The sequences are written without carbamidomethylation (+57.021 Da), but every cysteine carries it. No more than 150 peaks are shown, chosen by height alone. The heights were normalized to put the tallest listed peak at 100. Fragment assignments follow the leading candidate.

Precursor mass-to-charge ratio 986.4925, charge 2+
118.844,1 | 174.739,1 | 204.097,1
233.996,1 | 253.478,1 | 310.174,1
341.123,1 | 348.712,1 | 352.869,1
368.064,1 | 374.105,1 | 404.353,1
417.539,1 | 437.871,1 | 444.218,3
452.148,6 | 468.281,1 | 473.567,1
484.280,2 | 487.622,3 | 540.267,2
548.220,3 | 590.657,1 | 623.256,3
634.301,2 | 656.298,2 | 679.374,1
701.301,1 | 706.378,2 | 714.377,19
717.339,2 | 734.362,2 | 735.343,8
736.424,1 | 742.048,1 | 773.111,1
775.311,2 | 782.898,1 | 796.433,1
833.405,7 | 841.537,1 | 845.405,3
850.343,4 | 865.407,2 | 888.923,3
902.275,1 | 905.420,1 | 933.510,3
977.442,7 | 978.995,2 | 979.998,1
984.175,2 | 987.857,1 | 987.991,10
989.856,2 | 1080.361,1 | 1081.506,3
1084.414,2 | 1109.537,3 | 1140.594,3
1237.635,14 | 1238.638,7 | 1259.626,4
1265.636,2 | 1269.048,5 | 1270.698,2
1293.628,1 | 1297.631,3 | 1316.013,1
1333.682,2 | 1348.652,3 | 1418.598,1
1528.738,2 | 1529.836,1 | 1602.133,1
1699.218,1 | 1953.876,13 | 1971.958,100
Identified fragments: y7 = 714.377 | y11 = 1140.594 | y12 = 1237.635 | y14 = 1528.738 | b4 = 444.218 | b6 = 735.343 | y13-NH3 = 1348.652 | b6-H2O = 717.339 | y12+i = 1238.638
Suggested sequence: LGICYQPPETVPNGDLAK (prob. 60%)
Neutral mass: 1970.970 Da

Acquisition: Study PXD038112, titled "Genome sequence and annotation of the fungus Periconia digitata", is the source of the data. Sample from Periconia digitata. Conditions of this sample: strain: Y3 (CNCM I-4278); material: mycelium. Proteolysis was carried out with trypsin. For these measurements the instrument was timsTOF Pro.